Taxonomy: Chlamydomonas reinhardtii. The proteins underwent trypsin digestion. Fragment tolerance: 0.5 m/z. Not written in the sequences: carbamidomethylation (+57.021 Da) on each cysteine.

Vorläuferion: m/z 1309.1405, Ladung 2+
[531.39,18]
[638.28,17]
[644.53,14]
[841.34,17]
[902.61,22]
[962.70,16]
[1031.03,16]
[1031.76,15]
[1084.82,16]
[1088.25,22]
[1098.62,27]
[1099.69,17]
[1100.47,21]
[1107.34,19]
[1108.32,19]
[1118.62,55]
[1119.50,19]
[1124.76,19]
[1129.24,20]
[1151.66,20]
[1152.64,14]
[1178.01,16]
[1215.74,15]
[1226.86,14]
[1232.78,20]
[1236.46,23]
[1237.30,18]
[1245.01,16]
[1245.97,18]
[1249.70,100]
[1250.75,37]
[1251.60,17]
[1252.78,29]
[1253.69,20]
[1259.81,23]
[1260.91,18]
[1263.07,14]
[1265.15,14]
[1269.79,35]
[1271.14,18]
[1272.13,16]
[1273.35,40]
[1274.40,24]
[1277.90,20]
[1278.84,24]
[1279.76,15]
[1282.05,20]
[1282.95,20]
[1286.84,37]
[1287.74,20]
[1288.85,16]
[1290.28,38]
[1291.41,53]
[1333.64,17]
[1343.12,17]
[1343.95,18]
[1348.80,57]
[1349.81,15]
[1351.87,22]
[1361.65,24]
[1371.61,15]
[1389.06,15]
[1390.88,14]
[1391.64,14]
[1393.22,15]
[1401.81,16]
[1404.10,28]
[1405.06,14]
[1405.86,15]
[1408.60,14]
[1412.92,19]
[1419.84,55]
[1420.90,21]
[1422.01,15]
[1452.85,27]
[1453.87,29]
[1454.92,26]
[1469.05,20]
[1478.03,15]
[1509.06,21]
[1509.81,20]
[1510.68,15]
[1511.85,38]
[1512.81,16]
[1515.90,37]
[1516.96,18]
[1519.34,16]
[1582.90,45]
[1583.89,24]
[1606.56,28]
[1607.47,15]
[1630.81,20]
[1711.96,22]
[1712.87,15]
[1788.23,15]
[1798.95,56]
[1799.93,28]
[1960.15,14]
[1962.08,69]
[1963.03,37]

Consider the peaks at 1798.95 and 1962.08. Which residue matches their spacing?
Subtraction gives 163.13, which matches the residue mass of tyrosine (Y) (163.06).

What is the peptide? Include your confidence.
ESILNVYSEYAVMSEEEIKLDR
Reliability: 99%

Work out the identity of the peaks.
531.39 → y4
644.53 → y5
902.61 → y7
1031.76 → y8
1118.62 → y9
1249.70 → y10
1348.80 → y11
1419.84 → y12
1582.90 → y13
1711.96 → y14
1798.95 → y15
1962.08 → y16
1088.25 → y18²⁺
1269.79 → b11
1401.81 → y12-H2O
1252.78 → b11-NH3
1119.50 → y9+i
1250.75 → y10+i
1253.69 → b11-NH3+i
1349.81 → y11+i
1420.90 → y12+i
1583.89 → y13+i
1712.87 → y14+i
1799.93 → y15+i
1963.03 → y16+i

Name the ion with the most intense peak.
The ion y10 gives the peak at m/z 1249.70; it corresponds to the last 10 residues (MSEEEIKLDR), charge 1+.